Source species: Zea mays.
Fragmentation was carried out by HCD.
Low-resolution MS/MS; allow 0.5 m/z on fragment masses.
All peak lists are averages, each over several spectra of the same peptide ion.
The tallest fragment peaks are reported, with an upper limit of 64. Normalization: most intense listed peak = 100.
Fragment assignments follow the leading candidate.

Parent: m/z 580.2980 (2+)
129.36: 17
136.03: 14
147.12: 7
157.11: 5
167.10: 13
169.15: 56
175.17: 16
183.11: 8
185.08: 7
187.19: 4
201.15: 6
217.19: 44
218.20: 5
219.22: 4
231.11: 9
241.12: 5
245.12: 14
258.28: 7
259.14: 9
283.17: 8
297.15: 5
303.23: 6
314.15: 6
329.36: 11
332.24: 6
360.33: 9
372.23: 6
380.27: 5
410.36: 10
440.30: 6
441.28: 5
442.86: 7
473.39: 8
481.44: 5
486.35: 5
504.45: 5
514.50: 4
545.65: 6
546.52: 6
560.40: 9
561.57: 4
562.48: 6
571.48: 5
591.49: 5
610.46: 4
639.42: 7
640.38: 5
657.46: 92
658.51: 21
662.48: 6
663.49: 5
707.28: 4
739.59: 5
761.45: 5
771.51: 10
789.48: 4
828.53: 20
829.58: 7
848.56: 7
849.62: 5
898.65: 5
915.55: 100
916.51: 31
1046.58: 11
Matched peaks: y1 175.17, y2 303.23, y3 360.33, y4 473.39, y5 560.40, y6 657.46, y6^2 329.36, y7 771.51, y8 828.53, y9 915.55, y10 1046.58, b2 245.12, b3 332.24, y1-18 157.11, y6-18 639.42, b3-18 314.15, b5-17 486.35, a2 217.19, prec-18^2 571.48, y5 isotope 561.57, y6 isotope 658.51, y9 isotope 916.51
Interpretation: LMSGNPSLGQR
Certainty: 0.99
Chemical formula: C47H82N16O16S
Share of listed intensity explained: 58%
Bonds covered: 10 of 10
Order not fixed by the main ion series: none